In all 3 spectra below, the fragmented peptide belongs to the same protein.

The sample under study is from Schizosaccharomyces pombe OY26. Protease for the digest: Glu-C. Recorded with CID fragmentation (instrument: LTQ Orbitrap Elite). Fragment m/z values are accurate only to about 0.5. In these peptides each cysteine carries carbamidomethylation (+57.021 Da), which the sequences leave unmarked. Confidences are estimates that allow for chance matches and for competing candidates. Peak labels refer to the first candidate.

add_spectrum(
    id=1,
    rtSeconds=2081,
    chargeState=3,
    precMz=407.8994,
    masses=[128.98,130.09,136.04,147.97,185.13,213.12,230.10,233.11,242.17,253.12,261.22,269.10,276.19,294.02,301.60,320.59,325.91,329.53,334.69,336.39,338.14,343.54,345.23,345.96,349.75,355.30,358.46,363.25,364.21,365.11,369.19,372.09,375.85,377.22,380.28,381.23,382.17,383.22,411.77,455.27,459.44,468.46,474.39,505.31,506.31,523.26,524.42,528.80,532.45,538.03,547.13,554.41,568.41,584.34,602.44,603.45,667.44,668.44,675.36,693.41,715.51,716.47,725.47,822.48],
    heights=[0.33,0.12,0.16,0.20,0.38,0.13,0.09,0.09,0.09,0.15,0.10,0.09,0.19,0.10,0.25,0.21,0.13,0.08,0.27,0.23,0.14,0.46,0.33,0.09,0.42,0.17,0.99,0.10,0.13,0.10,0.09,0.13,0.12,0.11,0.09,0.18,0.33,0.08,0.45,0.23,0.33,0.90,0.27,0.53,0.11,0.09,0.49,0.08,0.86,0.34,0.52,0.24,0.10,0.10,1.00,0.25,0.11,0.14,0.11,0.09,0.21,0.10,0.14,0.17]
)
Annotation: 147.97 is y1 | 276.19 is y2 | 505.31 is y4 | 668.44 is y5 | 334.69 is y5++ | 725.47 is y6 | 363.25 is y6++ | 822.48 is y7 | 411.77 is y7++ | 468.46 is y8++ | 532.45 is y9++ | 554.41 is b6 | 538.03 is b10++ | 136.04 is imm Y | 506.31 is y4 iso1
Peptide matches:
1) GTKLPGYTKKE 99%

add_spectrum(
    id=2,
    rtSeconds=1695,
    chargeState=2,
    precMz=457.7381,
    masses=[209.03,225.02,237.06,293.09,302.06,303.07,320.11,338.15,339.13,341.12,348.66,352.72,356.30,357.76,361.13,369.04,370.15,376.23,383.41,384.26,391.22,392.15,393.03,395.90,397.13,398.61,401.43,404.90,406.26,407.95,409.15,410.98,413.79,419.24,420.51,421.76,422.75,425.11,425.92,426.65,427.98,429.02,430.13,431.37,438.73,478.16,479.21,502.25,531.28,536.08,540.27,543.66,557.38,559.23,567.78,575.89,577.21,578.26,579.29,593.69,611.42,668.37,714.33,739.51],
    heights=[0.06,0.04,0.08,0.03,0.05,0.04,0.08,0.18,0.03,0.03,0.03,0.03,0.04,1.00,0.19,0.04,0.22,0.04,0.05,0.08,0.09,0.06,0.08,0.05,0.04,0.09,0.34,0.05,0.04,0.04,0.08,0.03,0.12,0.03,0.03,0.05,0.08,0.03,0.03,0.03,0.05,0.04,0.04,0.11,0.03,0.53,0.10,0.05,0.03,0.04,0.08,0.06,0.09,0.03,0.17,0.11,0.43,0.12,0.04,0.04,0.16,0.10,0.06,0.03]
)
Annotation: 391.22 is y3 | 478.16 is y4 | 577.21 is y5 | 714.33 is y6 | 357.76 is y6++ | 401.43 is y7++ | 338.15 is b3 | 611.42 is b6 | 559.23 is y5-H2O | 320.11 is b3-H2O | 419.24 is b4-H2O | 479.21 is y4 iso1 | 578.26 is y5 iso1
Peptide matches:
1) LSHVSSRE 99%

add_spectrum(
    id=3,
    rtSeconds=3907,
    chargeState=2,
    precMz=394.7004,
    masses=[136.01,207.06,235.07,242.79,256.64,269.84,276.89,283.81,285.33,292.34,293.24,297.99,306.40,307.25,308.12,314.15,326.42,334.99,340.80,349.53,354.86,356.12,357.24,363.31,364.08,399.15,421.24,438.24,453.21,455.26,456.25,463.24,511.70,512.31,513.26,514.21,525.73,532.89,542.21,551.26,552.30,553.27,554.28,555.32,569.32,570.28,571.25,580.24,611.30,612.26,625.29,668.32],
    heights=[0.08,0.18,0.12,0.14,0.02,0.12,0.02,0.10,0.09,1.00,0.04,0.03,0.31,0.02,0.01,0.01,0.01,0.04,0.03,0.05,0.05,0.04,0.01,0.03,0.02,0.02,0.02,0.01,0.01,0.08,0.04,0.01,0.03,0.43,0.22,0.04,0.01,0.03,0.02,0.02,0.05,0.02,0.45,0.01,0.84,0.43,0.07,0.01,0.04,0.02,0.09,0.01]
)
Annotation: 554.28 is y5 | 625.29 is y6 | 235.07 is b2 | 292.34 is b3 | 207.06 is a2 | 555.32 is y5 iso1
Peptide matches:
1) YAGIHLD 95%

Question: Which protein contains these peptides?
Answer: Protein arg11, mitochondrial (arg11, P31318).

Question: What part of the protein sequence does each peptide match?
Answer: LSHVSSRE (598-605), GTKLPGYTKKE (608-618), YAGIHLD (879-885).

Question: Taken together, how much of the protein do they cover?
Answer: 3% (26 of 885 residues).